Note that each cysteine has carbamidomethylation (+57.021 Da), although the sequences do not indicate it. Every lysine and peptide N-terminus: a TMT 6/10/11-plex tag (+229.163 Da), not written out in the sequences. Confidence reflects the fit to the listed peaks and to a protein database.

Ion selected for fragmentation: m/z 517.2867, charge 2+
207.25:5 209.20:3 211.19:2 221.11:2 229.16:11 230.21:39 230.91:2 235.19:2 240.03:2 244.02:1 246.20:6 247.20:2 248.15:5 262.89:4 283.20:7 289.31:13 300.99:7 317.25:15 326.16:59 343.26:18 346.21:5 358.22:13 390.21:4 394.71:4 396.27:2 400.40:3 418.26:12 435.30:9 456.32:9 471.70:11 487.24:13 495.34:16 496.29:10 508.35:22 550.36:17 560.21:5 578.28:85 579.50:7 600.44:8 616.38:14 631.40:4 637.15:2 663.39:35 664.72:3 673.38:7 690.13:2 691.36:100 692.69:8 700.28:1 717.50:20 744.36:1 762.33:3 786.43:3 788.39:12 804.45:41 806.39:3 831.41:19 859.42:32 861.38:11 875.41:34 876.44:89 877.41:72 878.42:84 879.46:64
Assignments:
ion	m/z
y2	246.20
y3	343.26
y4	456.32
y5	616.38
y6	717.50
b1	317.25
b2	418.26
b3	578.28
b4	691.36
b5	788.39
b6	859.42
y3-NH3	326.16
b3-H2O	560.21
b4-H2O	673.38
a1	289.31
a2	390.21
a3	550.36
p-H2O++	508.35
Candidate: STCLPAR
Probability correct: 0.99
Not ruled out: nothing close
Modified residues: only the fixed ones | Chemical formula: C40[13C]4H77N12[15N]O13S | Precursor mass error: -0.1 ppm | Matched intensity: 40% | Bonds covered: 6 of 6 | Source protein: Polyunsaturated fatty acid lipoxygenase ALOX15 (Alox15, P39654) | Location: 245-251 | Measured neutral mass: 1032.559 Da | Stretches of unproven order: none

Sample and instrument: In terms of species, the sample is from Mus musculus. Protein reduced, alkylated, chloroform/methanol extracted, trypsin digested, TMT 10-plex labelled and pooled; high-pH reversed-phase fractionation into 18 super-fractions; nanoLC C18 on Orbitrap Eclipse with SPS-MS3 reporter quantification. Protein cleavage by trypsin. Spectra from Orbitrap Eclipse. Fragment tolerance: 0.5 m/z.